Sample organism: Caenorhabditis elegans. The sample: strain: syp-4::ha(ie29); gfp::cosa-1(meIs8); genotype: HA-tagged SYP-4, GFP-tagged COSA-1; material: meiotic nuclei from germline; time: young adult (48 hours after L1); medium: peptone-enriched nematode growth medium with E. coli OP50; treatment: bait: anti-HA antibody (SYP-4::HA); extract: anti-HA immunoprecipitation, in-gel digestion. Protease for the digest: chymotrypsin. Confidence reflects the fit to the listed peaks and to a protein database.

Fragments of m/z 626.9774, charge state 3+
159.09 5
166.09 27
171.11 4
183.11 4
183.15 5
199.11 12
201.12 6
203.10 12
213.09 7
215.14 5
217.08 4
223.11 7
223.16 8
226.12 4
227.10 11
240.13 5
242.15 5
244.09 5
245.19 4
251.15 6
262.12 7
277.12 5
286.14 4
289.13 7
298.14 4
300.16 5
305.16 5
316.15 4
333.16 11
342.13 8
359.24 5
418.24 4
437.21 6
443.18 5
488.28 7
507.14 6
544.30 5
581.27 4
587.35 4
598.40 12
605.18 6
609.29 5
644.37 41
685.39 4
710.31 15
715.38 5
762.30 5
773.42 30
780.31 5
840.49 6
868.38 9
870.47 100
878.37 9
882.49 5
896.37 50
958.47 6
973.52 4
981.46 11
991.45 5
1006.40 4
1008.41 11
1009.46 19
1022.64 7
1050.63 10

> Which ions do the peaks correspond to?
int IG = 171.11 | int PE-CO = 199.11 | int SE = 217.08 | a2 = 223.16 | int PE = 227.10 | int GEG = 244.09 | b2 = 251.15 | int EGV = 286.14 | int IGE = 300.16 | y3 = 359.24 | b4 = 437.21 | y4 = 488.28 | b6 = 581.27 | y5 = 587.35 | y6 = 644.37 | b7 = 710.31 | y7 = 773.42 | a9 = 868.38 | y8 = 870.47 | b9-H2O = 878.37 | b9 = 896.37 | a10 = 981.46 | b10-H2O = 991.45 | b10 = 1009.46

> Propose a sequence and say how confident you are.
HIGEGSEEGLPEGVERAL (prob. 0.99)

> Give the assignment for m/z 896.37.
At m/z 896.37: b9, corresponding to the first 9 residues (HIGEGSEEG), charge 1+.

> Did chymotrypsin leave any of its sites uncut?
There are none.

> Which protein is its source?
peptidylprolyl isomerase (fkb-6, O45418), residues 174 to 191.

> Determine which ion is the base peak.
Identity of m/z 870.47: y8 - the last 8 residues (PEGVERAL), charge 1+.